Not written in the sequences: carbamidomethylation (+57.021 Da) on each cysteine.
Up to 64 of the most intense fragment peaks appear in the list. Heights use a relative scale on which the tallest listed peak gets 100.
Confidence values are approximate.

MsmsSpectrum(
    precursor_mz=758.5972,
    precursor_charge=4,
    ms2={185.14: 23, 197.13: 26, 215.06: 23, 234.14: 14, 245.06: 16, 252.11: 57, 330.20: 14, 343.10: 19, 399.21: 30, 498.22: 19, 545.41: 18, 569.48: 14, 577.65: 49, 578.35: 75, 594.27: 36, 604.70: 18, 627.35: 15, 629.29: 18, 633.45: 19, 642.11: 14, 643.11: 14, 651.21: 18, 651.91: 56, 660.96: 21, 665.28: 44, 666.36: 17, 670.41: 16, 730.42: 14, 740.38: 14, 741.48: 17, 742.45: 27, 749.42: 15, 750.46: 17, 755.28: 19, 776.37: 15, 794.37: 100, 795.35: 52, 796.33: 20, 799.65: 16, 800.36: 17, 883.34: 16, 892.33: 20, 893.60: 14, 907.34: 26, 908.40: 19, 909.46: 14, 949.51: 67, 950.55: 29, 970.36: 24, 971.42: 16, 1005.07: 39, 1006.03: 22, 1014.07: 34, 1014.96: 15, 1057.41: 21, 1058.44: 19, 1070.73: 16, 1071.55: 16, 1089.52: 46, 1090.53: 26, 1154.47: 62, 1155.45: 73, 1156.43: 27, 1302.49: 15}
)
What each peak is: {"252.11": "y(2)+ +PK[+8.0142]", "399.21": "y(3)+ +F", "629.29": "y(5)+ +DD", "1089.52": "y(9)+", "545.41": "y(9)++", "742.45": "y(12)++ +EEK[+8.0142]", "800.36": "y(13)++ +D", "594.27": "b(6)+", "665.28": "b(7)+ +A", "794.37": "b(8)+ +E", "907.34": "b(9)+ +L", "234.14": "y(2)-H2O+", "949.51": "y(16)-H3PO4++", "1014.07": "y(17)-H3PO4++", "776.37": "b(8)-H2O+", "666.36": "b(7)+ M+1", "795.35": "b(8)+ M+1", "908.40": "b(9)+ M+1", "1090.53": "y(9)+ M+1"}
Candidate sequences:
  K[+8.0142]GAAEEAELEDS[+79.9663]DDEEK[+8.0142]PVK[+8.0142]QDDFPK[+8.0142] (confident, 99%)
Intensity explained: 38%; Backbone bonds with an ion: 10 of 25; Source protein: Tuftelin-interacting protein 11 (TFIP11, Q9UBB9); Species: Homo sapiens; Precursor neutral mass: 3030.360 Da; Order taken from the database: K1-E6, E10-D13, E15-K17, P18-Q21, P25-K26

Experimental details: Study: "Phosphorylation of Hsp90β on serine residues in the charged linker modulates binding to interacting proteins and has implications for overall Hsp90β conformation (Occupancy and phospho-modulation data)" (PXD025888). Sample from Homo sapiens. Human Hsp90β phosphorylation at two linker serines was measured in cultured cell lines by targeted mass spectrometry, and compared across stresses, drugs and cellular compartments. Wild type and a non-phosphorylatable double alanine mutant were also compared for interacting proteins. What were the spectra measured on? Orbitrap Fusion. Fragment m/z values are accurate only to about 0.5.